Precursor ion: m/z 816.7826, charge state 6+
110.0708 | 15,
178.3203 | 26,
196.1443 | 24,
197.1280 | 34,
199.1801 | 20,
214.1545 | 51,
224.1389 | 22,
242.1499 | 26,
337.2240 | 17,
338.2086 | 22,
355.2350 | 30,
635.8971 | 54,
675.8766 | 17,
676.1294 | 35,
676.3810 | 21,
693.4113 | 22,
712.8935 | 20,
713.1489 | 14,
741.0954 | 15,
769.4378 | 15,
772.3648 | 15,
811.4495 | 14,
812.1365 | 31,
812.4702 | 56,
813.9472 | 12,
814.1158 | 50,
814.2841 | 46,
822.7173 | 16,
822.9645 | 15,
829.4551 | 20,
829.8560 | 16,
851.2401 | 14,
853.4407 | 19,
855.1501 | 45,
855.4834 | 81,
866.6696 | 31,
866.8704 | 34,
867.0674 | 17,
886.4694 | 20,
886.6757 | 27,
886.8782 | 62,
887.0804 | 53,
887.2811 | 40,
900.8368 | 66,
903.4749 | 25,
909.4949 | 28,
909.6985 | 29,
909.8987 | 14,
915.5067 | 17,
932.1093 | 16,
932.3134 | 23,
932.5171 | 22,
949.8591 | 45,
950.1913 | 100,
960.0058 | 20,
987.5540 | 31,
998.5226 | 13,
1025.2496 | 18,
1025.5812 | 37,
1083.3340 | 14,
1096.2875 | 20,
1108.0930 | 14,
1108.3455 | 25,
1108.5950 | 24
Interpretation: QLLLTADDRVNPC(+57.02)IGGVILFHETLYQK(+229.16)ADDGRPFPQVIK(+229.16)
How sure: good
Modified residues: carbamidomethylation on C13, a TMT 6/10/11-plex tag on K27 and a TMT 6/10/11-plex tag on K39
Molecular formula: C216[13C]8H358N56[15N]2O62S
Monoisotopic mass: 4894.6573 Da
Precursor mass error: -1.1 ppm
Intensity explained: 54%
Bonds covered: 11 of 38
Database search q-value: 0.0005
From protein: Fructose-bisphosphate aldolase A (ALDOA, P04075)
Precursor neutral mass: 4894.652 Da
Stretches of unproven order: Q1-L2, L4-I14, G15-V17, T23-D29, G31-K39
Ion assignments:
110.0708  imm(H)
214.1545  a_2
224.1389  b_2-H2O
242.1499  b_2
337.2240  b_3-H2O
338.2086  b_3-NH3
355.2350  b_3
635.8971  y_9 2+
693.4113  y_10 2+
812.1365  y_17 3+
812.4702  y_17 3+ isotope
813.9472  parent-NH3 6+
814.1158  parent-NH3 6+ isotope
814.2841  parent-NH3 6+ 2nd isotope
853.4407  b_8-NH3
855.1501  y_18 3+
855.4834  y_18 3+ isotope
900.8368  y_19 3+
903.4749  b_17-NH3 2+
949.8591  y_20 3+
950.1913  y_20 3+ isotope
960.0058  b_18-NH3 2+
987.5540  y_21 3+
1025.2496  y_22 3+
1025.5812  y_22 3+ isotope
1096.2875  y_25 3+
1108.5950  b_10-NH3

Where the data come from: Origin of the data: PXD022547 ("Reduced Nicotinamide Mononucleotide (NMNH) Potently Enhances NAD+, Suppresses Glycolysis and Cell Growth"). The specimen is from Homo sapiens. Proteins were subjected to digestion with trypsin. Acquisition: HCD on Orbitrap Fusion Lumos.